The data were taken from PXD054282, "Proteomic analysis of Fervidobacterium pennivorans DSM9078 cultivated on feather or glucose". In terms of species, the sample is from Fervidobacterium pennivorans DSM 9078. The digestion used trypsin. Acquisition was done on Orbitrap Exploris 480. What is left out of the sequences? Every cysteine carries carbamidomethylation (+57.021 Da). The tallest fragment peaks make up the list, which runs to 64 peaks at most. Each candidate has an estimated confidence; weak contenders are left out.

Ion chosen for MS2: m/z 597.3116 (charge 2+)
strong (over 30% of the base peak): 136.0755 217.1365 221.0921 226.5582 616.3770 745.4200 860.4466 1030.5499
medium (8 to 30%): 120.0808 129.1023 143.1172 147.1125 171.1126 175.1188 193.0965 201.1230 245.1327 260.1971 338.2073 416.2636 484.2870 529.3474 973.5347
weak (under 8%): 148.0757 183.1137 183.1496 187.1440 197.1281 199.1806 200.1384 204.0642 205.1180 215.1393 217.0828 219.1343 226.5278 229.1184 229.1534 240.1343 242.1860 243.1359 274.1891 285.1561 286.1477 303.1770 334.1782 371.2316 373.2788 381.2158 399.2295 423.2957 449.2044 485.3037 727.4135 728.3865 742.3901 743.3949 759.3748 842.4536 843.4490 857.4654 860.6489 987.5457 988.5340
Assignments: 175.1188: y_1; 303.1770: y_2; 416.2636: y_3; 529.3474: y_4; 616.3770: y_5; 745.4200: y_6; 860.4466: y_7; 973.5347: y_8; 1030.5499: y_9; 221.0921: b_2; 334.1782: b_3; 449.2044: b_4; 286.1477: y_2-NH3; 399.2295: y_3-NH3; 727.4135: y_6-H2O; 728.3865: y_6-NH3; 193.0965: a_2; 143.1172: internal GL-CO; 171.1126: internal GL; 183.1137: internal SI-H2O; 201.1230: internal SI; 217.0828: internal ES; 229.1184: internal LD; 136.0755: Imm-Y
Ranked matches:
1. YGLDESILQR, 0.99
Error: -0.1 ppm
Share of listed intensity explained: 59%
Bonds covered: 9 of 9
Source protein: Endonuclease MutS2 (mutS2, H9UAQ2)
Order not shown by the fragments: none